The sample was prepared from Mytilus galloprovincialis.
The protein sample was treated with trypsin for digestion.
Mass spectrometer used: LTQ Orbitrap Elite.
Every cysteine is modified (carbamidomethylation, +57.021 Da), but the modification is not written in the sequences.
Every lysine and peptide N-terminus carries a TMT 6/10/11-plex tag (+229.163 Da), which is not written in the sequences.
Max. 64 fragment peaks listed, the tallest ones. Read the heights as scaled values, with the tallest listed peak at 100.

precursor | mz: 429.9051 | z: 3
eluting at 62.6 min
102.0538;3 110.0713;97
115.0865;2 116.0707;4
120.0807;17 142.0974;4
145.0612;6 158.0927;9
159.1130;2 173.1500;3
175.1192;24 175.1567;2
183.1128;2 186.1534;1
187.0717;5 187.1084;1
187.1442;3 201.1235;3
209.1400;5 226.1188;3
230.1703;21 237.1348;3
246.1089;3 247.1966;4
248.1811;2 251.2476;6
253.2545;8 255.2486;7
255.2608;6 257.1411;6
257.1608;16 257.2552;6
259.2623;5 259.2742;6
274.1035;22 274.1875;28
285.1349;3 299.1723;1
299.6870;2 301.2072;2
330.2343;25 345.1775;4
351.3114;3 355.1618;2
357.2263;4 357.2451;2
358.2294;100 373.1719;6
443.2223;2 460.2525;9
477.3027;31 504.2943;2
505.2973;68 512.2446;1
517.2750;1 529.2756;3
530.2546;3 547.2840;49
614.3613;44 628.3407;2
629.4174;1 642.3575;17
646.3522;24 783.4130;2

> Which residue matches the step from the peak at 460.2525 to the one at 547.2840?
The residue mass of serine (S) is 87.0320, which matches the gap of 87.0315.

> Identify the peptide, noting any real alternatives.
QFHVSGEVR - 99%

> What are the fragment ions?
175.1192 [y1], 274.1875 [y2], 460.2525 [y4], 547.2840 [y5], 646.3522 [y6], 783.4130 [y7], 358.2294 [b1], 505.2973 [b2], 642.3575 [b3], 158.0927 [y1-NH3], 257.1608 [y2-NH3], 443.2223 [y4-NH3], 529.2756 [y5-H2O], 530.2546 [y5-NH3], 628.3407 [y6-H2O], 330.2343 [a1], 477.3027 [a2], 614.3613 [a3], 145.0612 [int(SG)], 159.1130 [int(VS-CO)], 187.0717 [int(GE)], 187.1084 [int(VS)], 209.1400 [int(HV-CO)], 237.1348 [int(HV)], 257.1411 [int(FH-CO)], 274.1035 [int(SGE)], 285.1349 [int(FH)], 373.1719 [int(VSGE)], 102.0538 [immonium E], 110.0713 [immonium H], 120.0807 [immonium F], 230.1703 [cleaved tag]

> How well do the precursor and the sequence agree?
The expected m/z is 429.9051, making the error 0.0 ppm.

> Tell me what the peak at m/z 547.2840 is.
The peak at m/z 547.2840 is the ion y5, which here means the last 5 residues (SGEVR), charge 1+.

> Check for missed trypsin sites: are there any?
It has none.

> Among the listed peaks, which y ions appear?
y1, y2, y4, y5, y6 and y7.